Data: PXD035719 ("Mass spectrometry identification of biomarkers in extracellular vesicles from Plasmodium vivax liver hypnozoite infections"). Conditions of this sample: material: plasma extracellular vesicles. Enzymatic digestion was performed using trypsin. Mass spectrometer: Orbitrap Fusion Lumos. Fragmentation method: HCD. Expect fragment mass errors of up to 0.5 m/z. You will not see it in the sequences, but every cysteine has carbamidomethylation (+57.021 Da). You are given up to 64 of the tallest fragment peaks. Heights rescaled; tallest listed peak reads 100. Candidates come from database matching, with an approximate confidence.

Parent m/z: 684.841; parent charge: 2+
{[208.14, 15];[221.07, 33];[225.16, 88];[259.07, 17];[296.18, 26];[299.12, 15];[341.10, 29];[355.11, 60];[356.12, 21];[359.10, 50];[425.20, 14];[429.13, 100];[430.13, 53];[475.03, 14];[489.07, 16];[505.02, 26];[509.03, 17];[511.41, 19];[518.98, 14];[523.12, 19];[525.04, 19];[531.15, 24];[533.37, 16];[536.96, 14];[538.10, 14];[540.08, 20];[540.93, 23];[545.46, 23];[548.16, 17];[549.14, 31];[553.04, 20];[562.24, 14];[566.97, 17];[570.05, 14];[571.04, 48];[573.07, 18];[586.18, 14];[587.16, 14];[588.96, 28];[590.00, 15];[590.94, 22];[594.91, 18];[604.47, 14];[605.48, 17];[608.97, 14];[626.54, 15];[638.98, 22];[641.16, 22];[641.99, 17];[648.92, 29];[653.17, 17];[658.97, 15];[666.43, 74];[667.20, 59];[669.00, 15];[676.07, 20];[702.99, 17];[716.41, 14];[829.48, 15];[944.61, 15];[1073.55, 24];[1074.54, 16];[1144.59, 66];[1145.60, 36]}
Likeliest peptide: SHAEDLGNLEGVK - 99%
Modified residues: none
Chemical formula: C57H93N17O22
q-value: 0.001
Order not shown by the fragments: S1-H2, G7-N8, L9-K13
Annotated peaks:
545.46	y5+
716.41	y7+
359.10	y7++
829.48	y8+
944.61	y9+
1073.55	y10+
1144.59	y11+
573.07	y11++
225.16	b2+
296.18	b3+
425.20	b4+
676.07	p-H2O++
1074.54	y10+ iso1
1145.60	y11+ iso1